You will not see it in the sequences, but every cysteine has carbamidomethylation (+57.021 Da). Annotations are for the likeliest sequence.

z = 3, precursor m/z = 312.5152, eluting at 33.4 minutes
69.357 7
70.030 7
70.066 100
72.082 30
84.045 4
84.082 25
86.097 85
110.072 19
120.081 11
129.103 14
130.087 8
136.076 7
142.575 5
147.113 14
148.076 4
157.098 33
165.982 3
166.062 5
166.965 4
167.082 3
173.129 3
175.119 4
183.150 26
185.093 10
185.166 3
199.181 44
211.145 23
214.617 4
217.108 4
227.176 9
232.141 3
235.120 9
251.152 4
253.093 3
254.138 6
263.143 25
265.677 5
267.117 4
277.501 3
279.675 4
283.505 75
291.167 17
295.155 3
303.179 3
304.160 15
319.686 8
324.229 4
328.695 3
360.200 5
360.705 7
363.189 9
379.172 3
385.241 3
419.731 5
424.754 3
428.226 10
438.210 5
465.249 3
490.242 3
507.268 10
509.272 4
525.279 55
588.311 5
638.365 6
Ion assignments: 147.113 (y1 +K), 291.167 (y3 +GS), 428.226 (y4 +H), 214.617 (y4++), 525.279 (y5 +P), 263.143 (y5++), 638.365 (y6 +I), 319.686 (y6++), 424.754 (y8++ +PL), 283.505 (y8+++), 185.093 (b2 +SP), 129.103 (y1-H2O), 130.087 (y1-NH3), 507.268 (y5-H2O), 254.138 (y5-H2O++), 167.082 (b2-H2O), 157.098 (a2), 183.150 (internal-PL-CO), 199.181 (internal-LI-CO), 211.145 (internal-PL), 227.176 (internal-LI), 235.120 (internal-PH), 324.229 (internal-PLI), 379.172 (internal-PHGS), 70.066 (immonium P), 84.082 (immonium K-NH3), 86.097 (immonium L/I), 110.072 (immonium H)
Proposed sequence: SPLIPHGSK [near certain, 99%]
Mods: none; Chemical formula: C42H70N12O12; Backbone bonds with an ion: 7 of 8; Order taken from the database: G7-S8

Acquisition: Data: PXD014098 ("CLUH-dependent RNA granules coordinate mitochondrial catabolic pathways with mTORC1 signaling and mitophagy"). The biological material was derived from Mus musculus. The digestion used trypsin. Instrument: Q Exactive; fragmentation: HCD.